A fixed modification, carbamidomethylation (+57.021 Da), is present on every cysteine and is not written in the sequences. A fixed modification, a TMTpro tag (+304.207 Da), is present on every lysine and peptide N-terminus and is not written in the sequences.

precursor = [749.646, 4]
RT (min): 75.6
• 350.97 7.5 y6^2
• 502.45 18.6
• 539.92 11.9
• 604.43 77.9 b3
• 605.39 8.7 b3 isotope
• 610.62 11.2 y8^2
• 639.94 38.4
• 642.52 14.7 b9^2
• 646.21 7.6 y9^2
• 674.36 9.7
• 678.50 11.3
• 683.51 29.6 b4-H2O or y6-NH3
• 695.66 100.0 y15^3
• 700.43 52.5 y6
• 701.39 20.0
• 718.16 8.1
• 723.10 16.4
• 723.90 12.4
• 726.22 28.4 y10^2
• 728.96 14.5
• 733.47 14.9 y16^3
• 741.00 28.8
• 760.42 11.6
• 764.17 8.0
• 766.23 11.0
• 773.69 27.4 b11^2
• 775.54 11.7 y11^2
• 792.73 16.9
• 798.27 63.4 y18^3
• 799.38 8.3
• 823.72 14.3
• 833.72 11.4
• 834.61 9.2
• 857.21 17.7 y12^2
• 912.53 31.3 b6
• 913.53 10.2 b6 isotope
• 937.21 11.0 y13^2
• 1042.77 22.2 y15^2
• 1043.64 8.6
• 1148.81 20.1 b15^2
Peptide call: ALDPPNPNCYVCASKPEVTVR
Conf.: firm
Runners-up: none in contention
Modified residues: only the fixed ones
Intensity explained: 66%
Cleavages seen: 10 of 20
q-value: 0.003
Organism: Homo sapiens
Precursor neutral mass: 2994.555 Da

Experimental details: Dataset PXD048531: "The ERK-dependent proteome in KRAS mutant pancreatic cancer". The analysed material came from Homo sapiens. Experimental condition: material: cultured cells; health: pancreatic ductal adenocarcinoma (KRAS mutant); extract: total peptides (global proteome); multiplexed conditions: SCH772984 1 uM vs vehicle (DMSO), 1 h and 24 h; fraction: 8. The protein sample was treated with trypsin for digestion. Which instrument and fragmentation? Orbitrap Fusion Lumos and CID. Fragments were measured at unit resolution, so match them within 0.5 m/z.